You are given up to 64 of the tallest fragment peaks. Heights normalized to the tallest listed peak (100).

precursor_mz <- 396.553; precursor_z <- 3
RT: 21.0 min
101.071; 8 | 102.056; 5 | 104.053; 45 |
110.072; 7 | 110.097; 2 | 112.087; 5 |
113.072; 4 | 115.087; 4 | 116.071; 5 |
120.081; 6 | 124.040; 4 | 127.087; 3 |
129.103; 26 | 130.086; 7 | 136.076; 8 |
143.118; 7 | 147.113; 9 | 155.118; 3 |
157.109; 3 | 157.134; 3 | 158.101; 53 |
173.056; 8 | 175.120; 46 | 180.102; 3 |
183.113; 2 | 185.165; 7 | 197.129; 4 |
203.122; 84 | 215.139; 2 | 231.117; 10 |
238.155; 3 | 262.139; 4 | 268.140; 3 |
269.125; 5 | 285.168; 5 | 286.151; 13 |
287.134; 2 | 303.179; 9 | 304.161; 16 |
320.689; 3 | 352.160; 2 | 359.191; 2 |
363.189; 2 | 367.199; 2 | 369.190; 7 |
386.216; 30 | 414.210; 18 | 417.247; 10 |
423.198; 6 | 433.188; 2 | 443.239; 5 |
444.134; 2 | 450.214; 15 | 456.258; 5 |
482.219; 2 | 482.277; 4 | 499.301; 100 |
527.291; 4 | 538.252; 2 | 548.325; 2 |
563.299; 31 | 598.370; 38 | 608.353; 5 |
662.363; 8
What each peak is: y1 147.113, y2 262.139, y3 363.189, b2 285.168, b3 414.210, b4 527.291, b5++ 320.689, y1-H2O 129.103, y1-NH3 130.086, y8-H2O++ 443.239, b2-NH3 268.140, a3 386.216, a4 499.301, Q immonium 101.071, E immonium 102.056, R-NH3 immonium 112.087
ID: RQEILNATDK [0.90]
PTMs: none
Matched intensity: 31%
Cleavages seen: 7 of 9
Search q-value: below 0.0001
Source protein: PTS EIIA type-2 domain-containing protein (HMPREF9195_00897, A0AA87TFD1)
Neutral mass: 1186.637 Da
Order taken from the database: R1-Q2, N6-A7

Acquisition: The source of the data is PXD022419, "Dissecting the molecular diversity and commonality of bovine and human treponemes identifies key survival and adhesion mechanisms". Experimental condition: material: cell pellet. The protease here was trypsin. Spectra from Q Exactive.